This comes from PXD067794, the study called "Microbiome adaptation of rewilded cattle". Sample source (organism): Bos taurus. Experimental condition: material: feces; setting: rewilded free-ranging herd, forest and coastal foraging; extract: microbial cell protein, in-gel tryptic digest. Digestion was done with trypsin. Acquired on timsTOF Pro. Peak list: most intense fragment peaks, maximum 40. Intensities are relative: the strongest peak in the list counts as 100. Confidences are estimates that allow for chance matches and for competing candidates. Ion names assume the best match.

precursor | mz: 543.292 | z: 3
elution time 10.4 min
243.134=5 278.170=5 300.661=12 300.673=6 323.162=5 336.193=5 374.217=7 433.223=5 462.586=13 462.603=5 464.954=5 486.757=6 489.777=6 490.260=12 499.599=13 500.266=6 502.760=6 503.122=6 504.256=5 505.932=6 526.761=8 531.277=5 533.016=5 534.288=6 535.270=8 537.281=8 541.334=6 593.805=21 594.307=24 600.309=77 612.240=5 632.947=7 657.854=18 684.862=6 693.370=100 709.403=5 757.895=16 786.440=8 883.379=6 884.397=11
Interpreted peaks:
ion	m/z
y(3) +QAR	374.217
y(5) +PE	600.309
y(5) 2+	300.661
y(10) 2+	593.805
y(11) 2+ +K	657.854
y(12) 2+ +A	693.370
y(12) 3+	462.586
y(13) 2+ +E	757.895
b(2) +LE	243.134
b(5) +AKV	541.334
y(9)-H2O 2+	535.270
y(12)-NH3 2+	684.862
y(10) 2+ isotope	594.307
Top hit: LEAKVETEKPEQAR
Chance of being right: 99%
Lower-ranked matches: nothing close
Modified residues: none | Theoretical neutral mass: 1626.8577 Da | Bonds covered: 7 of 13 | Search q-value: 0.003 | Protein: Protein HP-20 homolog (Q2KIT0) | Organism: Bos taurus | Precursor neutral mass: 1626.854 Da | Cleavage: one end was not made by the enzyme